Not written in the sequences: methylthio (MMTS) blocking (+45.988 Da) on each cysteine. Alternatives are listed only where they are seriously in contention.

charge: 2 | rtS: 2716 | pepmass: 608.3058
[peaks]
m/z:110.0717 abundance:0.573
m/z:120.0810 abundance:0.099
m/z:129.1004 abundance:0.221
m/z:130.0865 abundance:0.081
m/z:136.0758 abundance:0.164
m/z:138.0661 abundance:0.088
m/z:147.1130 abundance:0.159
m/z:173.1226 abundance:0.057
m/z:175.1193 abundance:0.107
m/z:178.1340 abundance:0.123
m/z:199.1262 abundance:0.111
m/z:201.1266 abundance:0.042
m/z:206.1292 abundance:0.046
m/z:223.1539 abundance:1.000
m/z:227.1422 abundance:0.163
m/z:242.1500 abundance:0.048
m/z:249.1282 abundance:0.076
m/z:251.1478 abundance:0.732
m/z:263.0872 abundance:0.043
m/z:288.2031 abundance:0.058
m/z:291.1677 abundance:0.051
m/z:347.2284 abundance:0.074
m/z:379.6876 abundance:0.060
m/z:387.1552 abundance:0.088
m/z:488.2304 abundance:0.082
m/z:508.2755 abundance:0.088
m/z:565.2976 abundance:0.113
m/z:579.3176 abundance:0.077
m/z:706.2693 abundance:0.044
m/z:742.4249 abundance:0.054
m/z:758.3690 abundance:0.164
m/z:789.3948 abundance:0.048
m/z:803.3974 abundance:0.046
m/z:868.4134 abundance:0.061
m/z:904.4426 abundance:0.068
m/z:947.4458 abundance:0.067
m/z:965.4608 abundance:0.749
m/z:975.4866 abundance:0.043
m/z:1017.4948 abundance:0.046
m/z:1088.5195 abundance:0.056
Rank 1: HLPSSDTMSLK
Conf.: 0.99
Modified residues: none
Bonds covered: 5 of 10
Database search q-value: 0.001
Order not fixed by the main ion series: H1-L2, S4-D6, T7-M8, S9-L10
Ion assignments: 110.0717 (H immonium) | 130.0865 (y1-NH3) | 147.1130 (y1) | 223.1539 (a2) | 251.1478 (b2) | 347.2284 (y3) | 579.3176 (y5) | 868.4134 (y8) | 947.4458 (y9-H2O) | 965.4608 (y9)

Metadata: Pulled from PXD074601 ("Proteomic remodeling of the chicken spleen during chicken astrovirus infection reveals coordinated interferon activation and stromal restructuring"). The specimen is from Gallus gallus. The sample: strain: specific-pathogen-free White Leghorn; material: spleen; time: 4 days post-infection. The proteins were cleaved with trypsin. Acquisition was done on Q Exactive.